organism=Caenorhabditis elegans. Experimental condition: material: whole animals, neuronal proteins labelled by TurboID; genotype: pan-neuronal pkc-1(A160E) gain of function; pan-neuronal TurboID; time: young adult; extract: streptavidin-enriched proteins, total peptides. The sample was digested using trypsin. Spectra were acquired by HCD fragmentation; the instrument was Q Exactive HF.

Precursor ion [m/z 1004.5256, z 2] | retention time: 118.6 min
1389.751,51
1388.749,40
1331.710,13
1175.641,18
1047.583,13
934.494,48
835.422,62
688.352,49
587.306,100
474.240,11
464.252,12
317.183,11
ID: FSSGLQGGVQIVFTPDEVK
Certainty: probable, 90%
Modifications: none
Elemental formula: C91H142N22O29
Calculated monoisotopic mass: 2007.0313 Da
Error: +2.7 ppm
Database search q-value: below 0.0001
Species: Caenorhabditis elegans
Order taken from the database: F1-Q6, G8-V9, P15-K19
Assigned peaks: 587.306: y5 | 688.352: y6 +T | 835.422: y7 +F | 934.494: y8 +V | 1047.583: y9 +I | 1175.641: y10 +Q | 1331.710: y12 +GV | 1388.749: y13 +G | 474.240: b5-H2O | 1389.751: y13 isotope